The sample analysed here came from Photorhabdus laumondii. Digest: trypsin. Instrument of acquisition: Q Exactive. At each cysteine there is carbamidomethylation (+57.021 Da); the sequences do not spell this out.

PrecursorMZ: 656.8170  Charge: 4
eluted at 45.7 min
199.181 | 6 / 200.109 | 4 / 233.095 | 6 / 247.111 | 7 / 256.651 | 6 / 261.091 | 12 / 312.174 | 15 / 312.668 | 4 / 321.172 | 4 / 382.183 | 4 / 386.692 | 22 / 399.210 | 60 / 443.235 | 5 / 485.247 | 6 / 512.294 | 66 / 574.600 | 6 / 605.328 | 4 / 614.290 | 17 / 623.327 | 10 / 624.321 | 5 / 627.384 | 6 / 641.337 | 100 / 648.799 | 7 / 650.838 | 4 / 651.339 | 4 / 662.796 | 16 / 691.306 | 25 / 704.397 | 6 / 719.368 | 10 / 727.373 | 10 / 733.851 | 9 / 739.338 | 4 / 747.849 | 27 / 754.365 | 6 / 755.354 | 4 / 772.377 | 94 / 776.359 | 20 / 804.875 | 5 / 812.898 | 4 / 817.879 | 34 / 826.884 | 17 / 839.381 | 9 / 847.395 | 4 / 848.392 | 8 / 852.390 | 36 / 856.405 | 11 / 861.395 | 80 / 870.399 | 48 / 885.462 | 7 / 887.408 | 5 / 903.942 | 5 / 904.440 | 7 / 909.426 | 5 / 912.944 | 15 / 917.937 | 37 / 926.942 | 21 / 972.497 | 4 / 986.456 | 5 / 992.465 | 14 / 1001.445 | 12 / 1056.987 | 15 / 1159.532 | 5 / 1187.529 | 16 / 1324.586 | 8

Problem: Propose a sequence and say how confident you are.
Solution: RAEQELCNWHGIGTSIMEISHR
Match confidence: high

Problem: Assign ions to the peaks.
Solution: 399.210 is y3; 200.109 is y3 2+; 512.294 is y4; 256.651 is y4 2+; 641.337 is y5; 321.172 is y5 2+; 772.377 is y6; 386.692 is y6 2+; 885.462 is y7; 443.235 is y7 2+; 972.497 is y8; 650.838 is y12 2+; 719.368 is y13 2+; 485.247 is b4; 614.290 is b5; 727.373 is b6; 887.408 is b7; 1001.445 is b8; 1187.529 is b9; 1324.586 is b10; 662.796 is b10 2+; 691.306 is b11 2+; 747.849 is b12 2+; 776.359 is b13 2+; 826.884 is b14 2+; 870.399 is b15 2+; 926.942 is b16 2+; 992.465 is b17 2+; 1056.987 is b18 2+; 382.183 is y3-NH3; 623.327 is y5-H2O; 754.365 is y6-H2O; 755.354 is y6-NH3; 739.338 is b12-NH3 2+; 817.879 is b14-H2O 2+; 861.395 is b15-H2O 2+; 917.937 is b16-H2O 2+; 1159.532 is a9; 233.095 is internal ME-CO; 261.091 is internal ME; 624.321 is y5-H2O isotope; 651.339 is y12 2+ isotope

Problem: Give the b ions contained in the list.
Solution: b4, b5, b6, b7, b8, b9, b10, b11, b12, b13, b14, b15, b16, b17 and b18.